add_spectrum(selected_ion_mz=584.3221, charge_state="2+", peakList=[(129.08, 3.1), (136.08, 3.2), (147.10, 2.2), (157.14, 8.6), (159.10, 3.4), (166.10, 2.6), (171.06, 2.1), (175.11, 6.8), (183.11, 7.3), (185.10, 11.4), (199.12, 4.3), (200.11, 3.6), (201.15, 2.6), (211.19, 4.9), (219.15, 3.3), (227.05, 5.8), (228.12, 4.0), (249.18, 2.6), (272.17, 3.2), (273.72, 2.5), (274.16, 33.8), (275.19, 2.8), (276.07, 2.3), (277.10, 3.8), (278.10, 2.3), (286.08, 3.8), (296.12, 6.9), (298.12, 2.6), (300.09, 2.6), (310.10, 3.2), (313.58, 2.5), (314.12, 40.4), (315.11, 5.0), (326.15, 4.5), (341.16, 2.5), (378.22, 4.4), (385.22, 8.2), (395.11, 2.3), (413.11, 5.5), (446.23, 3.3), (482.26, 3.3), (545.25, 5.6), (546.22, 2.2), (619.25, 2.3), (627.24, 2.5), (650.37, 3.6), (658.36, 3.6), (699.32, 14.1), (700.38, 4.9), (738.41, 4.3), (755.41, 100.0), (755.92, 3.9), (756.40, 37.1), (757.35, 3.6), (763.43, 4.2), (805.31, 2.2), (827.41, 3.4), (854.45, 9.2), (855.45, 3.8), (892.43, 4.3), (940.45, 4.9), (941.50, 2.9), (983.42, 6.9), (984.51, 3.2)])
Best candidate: SPEVPIVGDVR
Posterior probability: 99%
Mods: none; Molecular formula: C51H86N14O17; Monoisotopic mass: 1166.6295 Da; Intensity explained: 57%; Cleavages seen: 8 of 10; Measured neutral mass: 1166.630 Da
Peak assignments: 175.11: y(1); 274.16: y(2); 446.23: y(4); 545.25: y(5); 658.36: y(6); 755.41: y(7); 378.22: y(7)²⁺; 854.45: y(8); 185.10: b(2); 314.12: b(3); 413.11: b(4); 738.41: y(7)-NH3; 296.12: b(3)-H2O; 395.11: b(4)-H2O; 286.08: a(3); 385.22: a(4); 482.26: a(5); 157.14: a(2) or y(1)-H2O; 546.22: y(5) 13C; 855.45: y(8) 13C

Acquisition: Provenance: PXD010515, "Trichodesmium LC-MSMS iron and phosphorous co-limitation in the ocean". The biological material was derived from Trichodesmium erythraeum IMS101. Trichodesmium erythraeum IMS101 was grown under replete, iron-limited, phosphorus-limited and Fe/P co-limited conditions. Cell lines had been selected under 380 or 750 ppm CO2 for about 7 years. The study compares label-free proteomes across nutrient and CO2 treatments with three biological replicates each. The sample was digested using trypsin. Instrument: Orbitrap Fusion. Fragment m/z values are accurate only to about 0.5.